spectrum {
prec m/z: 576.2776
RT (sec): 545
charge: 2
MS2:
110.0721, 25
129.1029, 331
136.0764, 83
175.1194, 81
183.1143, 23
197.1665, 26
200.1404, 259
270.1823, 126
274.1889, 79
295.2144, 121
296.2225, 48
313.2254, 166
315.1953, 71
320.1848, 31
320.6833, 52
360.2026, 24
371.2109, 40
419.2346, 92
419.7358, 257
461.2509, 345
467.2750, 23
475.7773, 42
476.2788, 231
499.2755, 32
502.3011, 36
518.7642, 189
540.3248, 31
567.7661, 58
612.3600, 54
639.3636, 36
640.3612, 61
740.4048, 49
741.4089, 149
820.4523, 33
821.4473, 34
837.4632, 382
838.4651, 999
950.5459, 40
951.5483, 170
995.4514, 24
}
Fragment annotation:
136.0764 → immonium Y
175.1194 → y1
315.1953 → y5 2+
360.2026 → y3
461.2509 → y7 2+
499.2755 → y4-NH3
518.7642 → y8 2+
567.7661 → prec-NH3 2+
612.3600 → y5-NH3
741.4089 → y6-NH3
Proposed peptide: DDYELRQGR
Probability: 0.99
Other candidates: none
Molecular formula: C47H74N16O18
Monoisotopic mass: 1150.5367 Da
Precursor mass error: +3.4 ppm
Share of listed intensity explained: 22%
Cleavages seen: 5 of 8
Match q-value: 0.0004
Measured neutral mass: 1150.541 Da
Apparently also in the isolation window: AKLPTHVEVR, 2+, precursor 575.34. Ions: b2 200.1404, y2 274.1889, b3 313.2254, y4 502.3011, y5 639.3636, y6 740.4048, y7 837.4632, y8 950.5459

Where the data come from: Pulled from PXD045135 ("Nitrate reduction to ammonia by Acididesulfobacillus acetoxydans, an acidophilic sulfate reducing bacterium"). The specimen is from Acididesulfobacillus acetoxydans. The sample: strain: DSM 29876; material: cells; medium: anoxic basal medium with glycerol and yeast extract; time: mid-exponential phase; treatment: nitrate as electron acceptor (20 mM nitrate). Peptides were generated by digestion with trypsin. These are HCD spectra acquired on Orbitrap Exploris 480.